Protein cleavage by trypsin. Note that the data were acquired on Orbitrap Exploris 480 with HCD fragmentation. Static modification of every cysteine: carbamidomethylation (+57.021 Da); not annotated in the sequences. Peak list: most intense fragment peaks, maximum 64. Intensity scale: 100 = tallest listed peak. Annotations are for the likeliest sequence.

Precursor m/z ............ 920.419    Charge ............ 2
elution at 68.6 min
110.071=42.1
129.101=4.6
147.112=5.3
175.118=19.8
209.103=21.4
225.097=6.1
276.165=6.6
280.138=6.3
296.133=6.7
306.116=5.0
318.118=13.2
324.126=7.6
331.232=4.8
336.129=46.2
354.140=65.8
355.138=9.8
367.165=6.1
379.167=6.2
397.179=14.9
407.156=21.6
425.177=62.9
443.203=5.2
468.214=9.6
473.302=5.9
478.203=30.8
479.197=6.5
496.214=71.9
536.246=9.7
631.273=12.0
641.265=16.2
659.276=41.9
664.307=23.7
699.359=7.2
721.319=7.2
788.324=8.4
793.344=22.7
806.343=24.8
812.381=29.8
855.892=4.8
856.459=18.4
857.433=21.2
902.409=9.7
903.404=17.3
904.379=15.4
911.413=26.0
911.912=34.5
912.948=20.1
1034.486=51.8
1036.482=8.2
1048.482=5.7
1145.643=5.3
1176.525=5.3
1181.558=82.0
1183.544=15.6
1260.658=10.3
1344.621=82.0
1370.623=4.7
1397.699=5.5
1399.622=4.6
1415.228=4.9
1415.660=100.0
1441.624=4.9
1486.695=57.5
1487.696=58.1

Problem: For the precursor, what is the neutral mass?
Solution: With 1.00728 as the proton mass, (m/z − 1.00728) × 2 = 1838.823 Da.

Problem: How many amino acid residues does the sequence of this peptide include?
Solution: It contains 15 residues.

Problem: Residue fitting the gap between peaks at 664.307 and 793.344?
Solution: Delta = 129.037; match: glutamate (E) (residue mass 129.043).

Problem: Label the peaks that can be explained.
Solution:
m/z 175.118: y1 +R
m/z 276.165: y2 +T
m/z 536.246: y4 +EM
m/z 664.307: y5 +Q
m/z 793.344: y6 +E
m/z 1034.486: y8 +LQ
m/z 1181.558: y9 +F
m/z 1344.621: y10 +Y
m/z 1415.660: y11 +A
m/z 1486.695: y12 +A
m/z 812.381: y13++ +H
m/z 855.892: y14++ +S
m/z 354.140: b3 +ESH
m/z 425.177: b4 +A
m/z 496.214: b5 +A
m/z 659.276: b6 +Y
m/z 806.343: b7 +F
m/z 1176.525: b10 +LQE
m/z 903.404: y7-H2O
m/z 904.379: y7-NH3
m/z 336.129: b3-H2O
m/z 478.203: b5-H2O
m/z 641.265: b6-H2O
m/z 397.179: a4
m/z 911.413: parent-H2O++
m/z 911.912: parent-NH3++
m/z 209.103: internal-HA
m/z 225.097: internal-SH
m/z 280.138: internal-HAA
m/z 296.133: internal-SHA
m/z 443.203: internal-HAAY
m/z 110.071: imm(H)
m/z 1487.696: y12 isotope

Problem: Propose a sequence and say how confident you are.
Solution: ESHAAYFLQEQEMTR - almost certain

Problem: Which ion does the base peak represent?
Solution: mz=1415.660; ion=y11; description=the last 11 residues (AYFLQEQEMTR), charge 1+

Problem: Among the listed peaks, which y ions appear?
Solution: y1, y2, y4, y5, y6, y8, y9, y10, y11, y12, y13 and y14.